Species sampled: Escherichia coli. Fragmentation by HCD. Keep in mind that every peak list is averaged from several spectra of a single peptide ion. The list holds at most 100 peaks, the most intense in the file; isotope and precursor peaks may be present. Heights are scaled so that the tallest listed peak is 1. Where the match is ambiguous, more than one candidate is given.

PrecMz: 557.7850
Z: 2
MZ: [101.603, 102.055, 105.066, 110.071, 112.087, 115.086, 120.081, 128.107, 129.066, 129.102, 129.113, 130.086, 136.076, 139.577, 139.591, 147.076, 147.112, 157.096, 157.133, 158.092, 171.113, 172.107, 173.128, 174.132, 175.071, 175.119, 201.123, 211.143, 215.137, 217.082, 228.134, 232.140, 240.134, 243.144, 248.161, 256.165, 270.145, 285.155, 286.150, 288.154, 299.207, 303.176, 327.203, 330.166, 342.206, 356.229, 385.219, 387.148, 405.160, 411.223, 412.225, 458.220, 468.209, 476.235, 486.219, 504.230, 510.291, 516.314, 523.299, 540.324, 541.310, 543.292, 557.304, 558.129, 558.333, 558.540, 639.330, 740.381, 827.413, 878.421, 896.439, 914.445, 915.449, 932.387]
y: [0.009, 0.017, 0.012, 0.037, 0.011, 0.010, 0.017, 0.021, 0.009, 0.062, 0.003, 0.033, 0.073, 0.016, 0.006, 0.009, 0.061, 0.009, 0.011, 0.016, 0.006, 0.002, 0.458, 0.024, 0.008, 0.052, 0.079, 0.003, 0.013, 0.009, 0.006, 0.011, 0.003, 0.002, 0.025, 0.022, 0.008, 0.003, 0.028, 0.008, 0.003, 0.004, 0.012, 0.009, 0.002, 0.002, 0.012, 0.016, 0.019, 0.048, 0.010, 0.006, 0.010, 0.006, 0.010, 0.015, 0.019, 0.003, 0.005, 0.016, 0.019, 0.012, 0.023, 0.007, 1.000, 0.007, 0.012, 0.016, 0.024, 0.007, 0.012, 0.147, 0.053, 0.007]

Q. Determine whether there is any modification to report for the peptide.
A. No modifications to list.

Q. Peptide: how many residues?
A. Residues: 10.

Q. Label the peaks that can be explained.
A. 147.112 [y1 +K], 248.161 [y2 +T], 411.223 [y3 +Y], 510.291 [y4 +V], 639.330 [y5 +E], 740.381 [y6 +T], 827.413 [y7 +S], 914.445 [y8 +S], 201.123 [b2 +SI], 288.154 [b3 +S], 476.235 [b5 +ST], 129.102 [y1-H2O], 130.086 [y1-NH3], 896.439 [y8-H2O], 270.145 [b3-H2O], 458.220 [b5-H2O], 173.128 [a2], 147.076 [int. SS-CO], 175.071 [int. SS], 330.166 [int. TEV], 405.160 [int. SSTE], 102.055 [immonium E], 136.076 [immonium Y], 174.132 [a2 13C], 412.225 [y3 13C], 915.449 [y8 13C]

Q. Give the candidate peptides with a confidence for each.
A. SISSTEVYTK, probability 99%